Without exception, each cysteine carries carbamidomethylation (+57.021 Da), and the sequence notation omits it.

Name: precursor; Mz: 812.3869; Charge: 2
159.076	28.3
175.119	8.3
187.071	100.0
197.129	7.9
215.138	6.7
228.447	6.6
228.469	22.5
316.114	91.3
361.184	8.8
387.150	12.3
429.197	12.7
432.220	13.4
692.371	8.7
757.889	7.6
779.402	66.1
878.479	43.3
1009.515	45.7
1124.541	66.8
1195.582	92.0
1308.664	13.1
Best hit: GEEIADMVSFLAGER (almost certain)
Modified residues: none
Mass error: -1.1 ppm
Intensity explained: 90%
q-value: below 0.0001
Source protein: Acetoacetyl-CoA reductase (CCNA_00545, A0A0H3C629)
Organism: Caulobacter vibrioides
Neutral mass: 1622.759 Da
Labelled peaks: a2 159.076; y1 175.119; b2 187.071; b3 316.114; y3 361.184; b4 429.197; y4 432.220; y6 692.371; y7 779.402; y8 878.479; y9 1009.515; y10 1124.541; y11 1195.582; y12 1308.664

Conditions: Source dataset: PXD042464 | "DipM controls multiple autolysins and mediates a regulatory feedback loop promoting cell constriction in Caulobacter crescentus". Sampled organism(s): Caulobacter vibrioides. Experimental condition: strain: NA1000 derivative; material: cells; extract: anti-FLAG co-immunoprecipitation after formaldehyde crosslinking. Protein digestion was performed with trypsin. Run on Q Exactive Plus, fragmented with HCD.